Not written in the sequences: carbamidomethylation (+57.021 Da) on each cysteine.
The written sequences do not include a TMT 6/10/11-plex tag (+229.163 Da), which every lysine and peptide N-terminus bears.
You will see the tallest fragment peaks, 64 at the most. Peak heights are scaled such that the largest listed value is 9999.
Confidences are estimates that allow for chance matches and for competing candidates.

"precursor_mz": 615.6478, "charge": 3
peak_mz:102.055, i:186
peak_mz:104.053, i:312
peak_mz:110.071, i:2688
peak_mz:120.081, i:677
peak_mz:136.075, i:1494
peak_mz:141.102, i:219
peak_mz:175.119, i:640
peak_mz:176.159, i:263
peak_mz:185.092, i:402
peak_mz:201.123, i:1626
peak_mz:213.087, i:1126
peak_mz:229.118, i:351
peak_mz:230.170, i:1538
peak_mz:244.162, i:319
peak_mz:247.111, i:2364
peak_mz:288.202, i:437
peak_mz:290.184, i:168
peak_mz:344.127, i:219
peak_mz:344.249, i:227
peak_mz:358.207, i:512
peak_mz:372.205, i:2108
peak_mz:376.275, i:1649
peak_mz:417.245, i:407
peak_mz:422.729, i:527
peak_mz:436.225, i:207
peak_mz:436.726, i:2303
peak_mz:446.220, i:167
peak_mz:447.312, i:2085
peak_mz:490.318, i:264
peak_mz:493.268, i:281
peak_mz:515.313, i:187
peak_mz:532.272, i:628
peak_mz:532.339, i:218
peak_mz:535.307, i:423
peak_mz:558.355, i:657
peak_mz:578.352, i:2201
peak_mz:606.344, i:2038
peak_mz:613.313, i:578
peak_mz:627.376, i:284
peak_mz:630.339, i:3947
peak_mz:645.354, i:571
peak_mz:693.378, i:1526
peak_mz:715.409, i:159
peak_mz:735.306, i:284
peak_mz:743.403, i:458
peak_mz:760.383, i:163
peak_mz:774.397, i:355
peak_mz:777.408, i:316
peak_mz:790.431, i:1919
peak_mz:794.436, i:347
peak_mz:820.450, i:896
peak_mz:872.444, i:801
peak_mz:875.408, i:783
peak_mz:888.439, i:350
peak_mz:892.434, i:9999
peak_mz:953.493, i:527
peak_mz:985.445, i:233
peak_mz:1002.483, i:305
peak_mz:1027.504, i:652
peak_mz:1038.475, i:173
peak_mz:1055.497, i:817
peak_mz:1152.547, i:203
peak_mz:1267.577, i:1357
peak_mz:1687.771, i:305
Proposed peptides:
1. REDFDYPDMAK (confidence 0.99)
PTMs: only the fixed ones
Precursor mass error: +1.9 ppm
Cleavages seen: 9 of 10
Source protein: Sterol carrier protein 2 (NEMVEDRAFT_v1g207642, A7S6P2)
Location: 22-32
Precursor neutral mass: 1843.922 Da
Fragment matches: {"102.055": "imm. E", "104.053": "imm. M", "120.081": "imm. F", "136.075": "imm. Y", "185.092": "int(PD-CO)", "213.087": "int(PD)", "230.170": "tag ion", "344.127": "int(PDM)", "376.275": "y1", "447.312": "y2", "515.313": "b2", "578.352": "y3", "613.313": "b3-NH3", "630.339": "b3", "693.378": "y4", "760.383": "b4-NH3", "777.408": "b4", "790.431": "y5", "875.408": "b5-NH3", "892.434": "b5", "953.493": "y6", "1027.504": "a6", "1038.475": "b6-NH3", "1055.497": "b6", "1152.547": "b7", "1267.577": "b8"}

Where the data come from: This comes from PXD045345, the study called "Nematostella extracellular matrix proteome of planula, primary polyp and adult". Sample organism: Nematostella vectensis. Recorded for this sample: material: decellularized mesoglea (extracellular matrix). The protease here was trypsin. Instrument = Q Exactive.